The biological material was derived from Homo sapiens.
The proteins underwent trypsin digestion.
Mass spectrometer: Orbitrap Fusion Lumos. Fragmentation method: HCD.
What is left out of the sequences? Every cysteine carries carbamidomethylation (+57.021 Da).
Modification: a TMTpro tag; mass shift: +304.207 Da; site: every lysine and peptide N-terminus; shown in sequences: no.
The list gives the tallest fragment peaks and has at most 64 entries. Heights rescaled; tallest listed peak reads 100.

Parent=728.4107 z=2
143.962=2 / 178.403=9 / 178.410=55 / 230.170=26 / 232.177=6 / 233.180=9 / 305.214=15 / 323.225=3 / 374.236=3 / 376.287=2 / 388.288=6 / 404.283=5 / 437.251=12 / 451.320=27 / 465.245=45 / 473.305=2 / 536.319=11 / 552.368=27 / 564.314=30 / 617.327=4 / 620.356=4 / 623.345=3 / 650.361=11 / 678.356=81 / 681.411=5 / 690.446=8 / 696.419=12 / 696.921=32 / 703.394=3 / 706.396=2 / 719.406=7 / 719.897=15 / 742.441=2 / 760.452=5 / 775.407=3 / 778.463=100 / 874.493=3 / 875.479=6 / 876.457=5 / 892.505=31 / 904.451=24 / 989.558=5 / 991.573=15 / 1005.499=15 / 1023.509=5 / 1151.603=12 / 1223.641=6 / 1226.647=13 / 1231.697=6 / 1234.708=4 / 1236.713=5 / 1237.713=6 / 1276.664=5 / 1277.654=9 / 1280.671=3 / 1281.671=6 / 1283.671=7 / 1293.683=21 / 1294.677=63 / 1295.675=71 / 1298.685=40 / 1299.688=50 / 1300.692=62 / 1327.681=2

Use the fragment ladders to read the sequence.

For the precursor at m/z 728.4107 in charge state 2+, the neutral mass is 1454.807 Da.

Starting from water plus a proton (19.018), the y series reads from the C-terminus:
y1 451.320: +432.302 = K(+304.21)
y2 552.368: +101.048 = T
y3 681.411: +129.043 = E
y4 778.463: +97.052 = P
y5 892.505: +114.042 = N
y6 991.573: +99.068 = V
Intact peptide (MH+) less the final y ion: 464.24 = C(+57.02) with the terminal +304.21

b ions, from the N-terminus, starting at a proton (1.007):
b1 465.245: +464.238 = C(+57.02) with the terminal +304.21
b2 564.314: +99.069 = V
b3 678.356: +114.042 = N
b4 775.407: +97.051 = P
b5 904.451: +129.044 = E
b6 1005.499: +101.048 = T
Remaining mass between the last b ion and MH+ - H2O: 432.30 = K(+304.21)

Answer: the peptide is CVNPETK, with calculated mass 1454.805 Da.

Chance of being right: 0.99
Interpreted peaks: y_4 778.463; b_3 678.356; b_1 465.245; y_5 892.505; b_2 564.314; y_1 451.320; y_2 552.368; b_5 904.451; y_6 991.573; b_6 1005.499; prec-NH3^2+ 719.897; intact tag 305.214; a_1 437.251; a_2 536.319; a_3 650.361; prec-H2O^2+ 719.406; y_5-NH3 875.479; y_4-H2O 760.452; y_3 681.411; a_5 876.457; y_5-H2O 874.493; b_4 775.407